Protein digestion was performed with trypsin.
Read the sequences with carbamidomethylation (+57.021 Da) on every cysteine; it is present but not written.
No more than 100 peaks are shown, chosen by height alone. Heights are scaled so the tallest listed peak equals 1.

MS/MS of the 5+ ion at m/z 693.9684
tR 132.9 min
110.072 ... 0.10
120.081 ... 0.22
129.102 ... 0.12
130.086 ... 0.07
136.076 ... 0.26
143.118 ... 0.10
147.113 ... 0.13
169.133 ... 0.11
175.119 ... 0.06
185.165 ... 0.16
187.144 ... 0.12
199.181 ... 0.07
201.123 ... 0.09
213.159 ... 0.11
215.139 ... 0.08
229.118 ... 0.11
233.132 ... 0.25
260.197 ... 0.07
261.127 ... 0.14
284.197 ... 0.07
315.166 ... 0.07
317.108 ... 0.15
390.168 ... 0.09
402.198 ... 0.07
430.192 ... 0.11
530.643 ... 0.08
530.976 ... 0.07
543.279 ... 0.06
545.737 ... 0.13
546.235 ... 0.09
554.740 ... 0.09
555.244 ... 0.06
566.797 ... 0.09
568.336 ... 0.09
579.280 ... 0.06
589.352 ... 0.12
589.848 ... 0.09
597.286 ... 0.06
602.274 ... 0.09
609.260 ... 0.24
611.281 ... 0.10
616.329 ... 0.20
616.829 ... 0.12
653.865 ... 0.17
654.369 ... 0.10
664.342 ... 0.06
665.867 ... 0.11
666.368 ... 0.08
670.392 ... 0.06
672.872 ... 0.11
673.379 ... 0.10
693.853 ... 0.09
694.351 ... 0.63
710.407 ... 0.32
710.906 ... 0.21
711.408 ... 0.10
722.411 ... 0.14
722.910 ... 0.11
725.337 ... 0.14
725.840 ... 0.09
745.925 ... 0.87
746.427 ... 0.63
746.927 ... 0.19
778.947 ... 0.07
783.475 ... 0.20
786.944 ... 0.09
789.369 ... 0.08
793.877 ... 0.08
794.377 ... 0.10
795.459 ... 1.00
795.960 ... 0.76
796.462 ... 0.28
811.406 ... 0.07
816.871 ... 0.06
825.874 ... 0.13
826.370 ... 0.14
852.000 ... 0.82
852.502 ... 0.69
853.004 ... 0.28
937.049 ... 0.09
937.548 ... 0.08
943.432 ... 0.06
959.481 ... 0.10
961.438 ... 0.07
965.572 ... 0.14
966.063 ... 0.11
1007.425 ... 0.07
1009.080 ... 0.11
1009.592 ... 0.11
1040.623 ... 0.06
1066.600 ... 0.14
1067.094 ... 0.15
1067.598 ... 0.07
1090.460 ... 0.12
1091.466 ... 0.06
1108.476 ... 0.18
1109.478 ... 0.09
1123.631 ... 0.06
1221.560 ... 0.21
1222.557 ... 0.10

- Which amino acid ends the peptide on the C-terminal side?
  The residue is lysine (K).

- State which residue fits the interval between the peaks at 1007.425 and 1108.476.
  They sit 101.051 apart, and that matches threonine (T) (residue mass 101.048).

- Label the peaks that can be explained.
  y1: 147.11
y2: 260.20
y9: 1040.62
y11^2: 653.87
y12^2: 710.41
y13^2: 745.93
y14^2: 795.46
y14^3: 530.64
y15^2: 852.00
y15^3: 568.34
y17^2: 937.05
y18^2: 965.57
y19^2: 1009.08
y20^2: 1066.60
b2: 261.13
b3: 390.17
b8: 1007.43
b9: 1108.48
b9^2: 554.74
b10: 1221.56
b10^2: 611.28
b12^2: 725.34
b15^2: 825.87
y1-18: 129.10
y1-17: 130.09
y14-17^2: 786.94
b8-64: 943.43
b9-18: 1090.46
b9-18^2: 545.74
b10-18^2: 602.27
b15-18^2: 816.87
a2: 233.13
int(IV-28): 185.17
int(TI-28): 187.14
int(LD-28): 201.12
int(IV): 213.16
int(TI): 215.14
int(LD): 229.12
int(GII): 284.20
int(SGGI): 315.17
int(DSGG): 317.11
imm H: 110.07
imm Y: 136.08
y14^3+i: 530.98
b9-18^2+i: 546.24
b9^2+i: 555.24
y11^2+i: 654.37
y12^2+i: 710.91
y12^2+2i: 711.41
b12^2+i: 725.84
y13^2+i: 746.43
y13^2+2i: 746.93
y14^2+i: 795.96
y14^2+2i: 796.46
b15^2+i: 826.37
y15^2+i: 852.50
y15^2+2i: 853.00
y17^2+i: 937.55
y20^2+i: 1067.09
y20^2+2i: 1067.60
b9-18+i: 1091.47
b9+i: 1109.48
b10+i: 1222.56

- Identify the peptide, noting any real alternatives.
  M[+15.9949]LEGPHYYTILDSGGIIVAIEHSNRPINVIK
Probability: 0.99